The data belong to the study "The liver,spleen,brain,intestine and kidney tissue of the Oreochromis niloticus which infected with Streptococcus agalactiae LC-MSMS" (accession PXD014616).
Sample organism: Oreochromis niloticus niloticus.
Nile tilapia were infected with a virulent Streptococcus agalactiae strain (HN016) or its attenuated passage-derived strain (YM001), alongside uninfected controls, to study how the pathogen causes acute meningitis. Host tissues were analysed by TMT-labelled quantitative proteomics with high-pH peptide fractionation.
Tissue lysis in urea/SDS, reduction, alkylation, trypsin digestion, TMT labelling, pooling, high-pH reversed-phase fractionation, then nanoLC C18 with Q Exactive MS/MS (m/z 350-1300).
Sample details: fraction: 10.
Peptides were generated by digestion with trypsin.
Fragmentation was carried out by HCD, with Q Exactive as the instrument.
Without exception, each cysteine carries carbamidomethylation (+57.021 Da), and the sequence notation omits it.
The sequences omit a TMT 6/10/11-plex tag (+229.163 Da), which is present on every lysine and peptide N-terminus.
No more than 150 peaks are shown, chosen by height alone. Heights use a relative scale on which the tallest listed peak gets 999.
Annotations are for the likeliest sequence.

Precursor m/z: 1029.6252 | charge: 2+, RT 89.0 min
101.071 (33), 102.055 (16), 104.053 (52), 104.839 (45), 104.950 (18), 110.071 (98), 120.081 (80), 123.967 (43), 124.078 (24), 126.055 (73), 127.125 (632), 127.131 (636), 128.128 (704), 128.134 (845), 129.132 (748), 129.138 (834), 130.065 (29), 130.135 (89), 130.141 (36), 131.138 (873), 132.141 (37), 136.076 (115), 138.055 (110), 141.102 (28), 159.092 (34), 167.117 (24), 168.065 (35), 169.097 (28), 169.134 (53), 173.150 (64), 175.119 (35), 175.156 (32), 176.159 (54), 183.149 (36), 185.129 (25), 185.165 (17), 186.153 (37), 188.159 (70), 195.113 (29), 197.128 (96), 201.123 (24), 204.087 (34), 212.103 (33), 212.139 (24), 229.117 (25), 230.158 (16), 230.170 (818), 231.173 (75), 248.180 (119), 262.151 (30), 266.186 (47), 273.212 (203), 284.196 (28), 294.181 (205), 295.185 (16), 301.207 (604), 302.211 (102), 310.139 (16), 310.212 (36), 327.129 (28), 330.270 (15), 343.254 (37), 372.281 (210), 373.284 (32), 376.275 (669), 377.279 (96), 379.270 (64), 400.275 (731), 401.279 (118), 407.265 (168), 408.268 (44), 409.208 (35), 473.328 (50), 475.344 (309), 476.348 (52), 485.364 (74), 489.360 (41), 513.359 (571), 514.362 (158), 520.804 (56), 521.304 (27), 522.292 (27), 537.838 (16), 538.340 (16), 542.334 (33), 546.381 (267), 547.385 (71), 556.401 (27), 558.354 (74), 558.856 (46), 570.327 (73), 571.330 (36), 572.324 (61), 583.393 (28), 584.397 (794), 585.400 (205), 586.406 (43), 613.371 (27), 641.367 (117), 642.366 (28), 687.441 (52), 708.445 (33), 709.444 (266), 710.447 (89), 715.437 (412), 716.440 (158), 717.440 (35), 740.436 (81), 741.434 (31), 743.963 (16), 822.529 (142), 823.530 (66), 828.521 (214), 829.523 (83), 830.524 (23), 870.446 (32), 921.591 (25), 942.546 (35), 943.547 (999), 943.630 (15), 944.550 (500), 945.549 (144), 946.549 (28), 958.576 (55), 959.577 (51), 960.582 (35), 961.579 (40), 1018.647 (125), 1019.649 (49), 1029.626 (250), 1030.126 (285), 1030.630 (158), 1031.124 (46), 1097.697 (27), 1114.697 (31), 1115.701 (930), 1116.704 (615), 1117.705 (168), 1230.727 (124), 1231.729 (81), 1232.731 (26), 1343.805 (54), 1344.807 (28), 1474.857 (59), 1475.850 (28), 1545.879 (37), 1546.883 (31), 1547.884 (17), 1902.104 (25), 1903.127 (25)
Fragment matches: y1 +K (376.28); y2 +V (475.34); y3 +A (546.38); y4 +Y (709.44); y5 +I (822.53); y6 +V (921.59); y7 +P (1018.65); y8 +P (1115.70); y8^2 (558.35); y9 +D (1230.73); y10 +L (1343.81); y11 +M (1474.86); y12 +A (1545.88); b1 +A (301.21); b2 +V (400.28); b3 +L (513.36); b4 +A (584.40); b5 +M (715.44); b6 +L (828.52); b7 +D (943.55); a1 (273.21); a2 (372.28); a3 (485.36); a4 (556.40); a5 (687.44); prec^2 (1029.63); int(PP-CO) (167.12); int(PV-CO) (169.13); int(LA) (185.13); int(PP) (195.11); int(PV) (197.13); int(LD-CO) (201.12); int(LD) (229.12); int(VLA) (284.20); int(PPV) (294.18); int(DPP) (310.14); int(PVI) (310.21); int(PPVI) (407.27); int(DPPV) (409.21); int(PPVIY) (570.33); int(PPVIYA) (641.37); immonium M (104.05); immonium Y (136.08); tag ion (230.17); tag reporter (127.13); tag reporter (127.13); tag reporter (128.13); tag reporter (128.13); tag reporter (129.13); tag reporter (129.14); tag reporter (130.14); tag reporter (130.14); tag reporter (131.14); tag reporter iso1 (132.14); tag ion iso1 (231.17); int(PPV) iso1 (295.19); b1 iso1 (302.21); a2 iso1 (373.28); y1 iso1 (377.28); b2 iso1 (401.28); int(PPVI) iso1 (408.27); y2 iso1 (476.35); b3 iso1 (514.36); y3 iso1 (547.39); y8^2 iso1 (558.86); int(PPVIY) iso1 (571.33); b4 iso1 (585.40); b4 iso2 (586.41); int(PPVIYA) iso1 (642.37); y4 iso1 (710.45); b5 iso1 (716.44); b5 iso2 (717.44); y5 iso1 (823.53); b6 iso1 (829.52); b6 iso2 (830.52); b7 iso1 (944.55); b7 iso2 (945.55); b7 iso3 (946.55); y7 iso1 (1019.65); prec^2 iso1 (1030.13); prec^2 iso2 (1030.63); prec^2 iso3 (1031.12); y8 iso1 (1116.70); y8 iso2 (1117.71); y9 iso1 (1231.73); y9 iso2 (1232.73); y10 iso1 (1344.81); y11 iso1 (1475.85); y12 iso1 (1546.88); y12 iso2 (1547.88)
Leading candidate: AVLAMLDPPVIYAVK
Posterior probability: 99%
Cleavages seen: 14 of 14
Protein match: Annexin (anxa13, A0A669D3E7)
Species: Oreochromis niloticus
Observed mass: 2057.236 Da
Residues whose order the peaks leave open: none